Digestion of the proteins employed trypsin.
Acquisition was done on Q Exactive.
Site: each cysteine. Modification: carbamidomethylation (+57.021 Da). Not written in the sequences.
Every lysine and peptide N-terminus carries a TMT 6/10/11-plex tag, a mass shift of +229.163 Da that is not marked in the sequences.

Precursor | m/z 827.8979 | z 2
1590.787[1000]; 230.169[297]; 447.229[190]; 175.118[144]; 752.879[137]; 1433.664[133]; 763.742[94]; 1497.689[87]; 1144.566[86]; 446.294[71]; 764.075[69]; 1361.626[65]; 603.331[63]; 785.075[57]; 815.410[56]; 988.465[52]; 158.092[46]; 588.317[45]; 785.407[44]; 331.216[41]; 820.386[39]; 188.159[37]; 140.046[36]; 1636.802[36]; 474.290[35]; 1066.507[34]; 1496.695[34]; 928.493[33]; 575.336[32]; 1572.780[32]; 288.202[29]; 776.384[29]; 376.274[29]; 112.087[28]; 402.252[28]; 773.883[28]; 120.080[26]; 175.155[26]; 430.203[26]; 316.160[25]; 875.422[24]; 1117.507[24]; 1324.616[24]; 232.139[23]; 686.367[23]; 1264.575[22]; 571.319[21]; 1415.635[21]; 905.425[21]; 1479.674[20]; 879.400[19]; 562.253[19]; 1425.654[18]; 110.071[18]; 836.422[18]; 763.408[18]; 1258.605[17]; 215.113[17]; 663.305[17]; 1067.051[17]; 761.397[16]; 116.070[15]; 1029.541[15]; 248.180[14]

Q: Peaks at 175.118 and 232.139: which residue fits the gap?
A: A residue mass of 57.021, that of glycine (G), matches the observed gap of 57.021.

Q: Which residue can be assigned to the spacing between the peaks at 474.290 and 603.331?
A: They sit 129.041 apart, and that matches glutamate (E) (residue mass 129.043).

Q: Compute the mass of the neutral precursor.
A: The expression (m/z − 1.00728) × 2 evaluates to 1653.781 Da.

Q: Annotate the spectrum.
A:
175.118: y1
232.139: y2
447.229: y4
562.253: y5
663.305: y6
776.384: y7
905.425: y8
474.290: b2
603.331: b3
879.400: b5
158.092: y1-NH3
215.113: y2-NH3
316.160: y3-NH3
430.203: y4-NH3
988.465: y9-CH4SO
1117.507: y10-CH4SO
1264.575: y11-CH4SO
686.367: b4-CH4SO
815.410: b5-CH4SO
928.493: b6-CH4SO
1029.541: b7-CH4SO
1144.566: b8-CH4SO
1258.605: b9-CH4SO
446.294: a2
575.336: a3
112.087: imm R-NH3
120.080: imm F
230.169: whole tag

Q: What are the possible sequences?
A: PFEM[Oxidation]EITDNTGR
Est. probability: 0.99

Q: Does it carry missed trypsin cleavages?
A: No.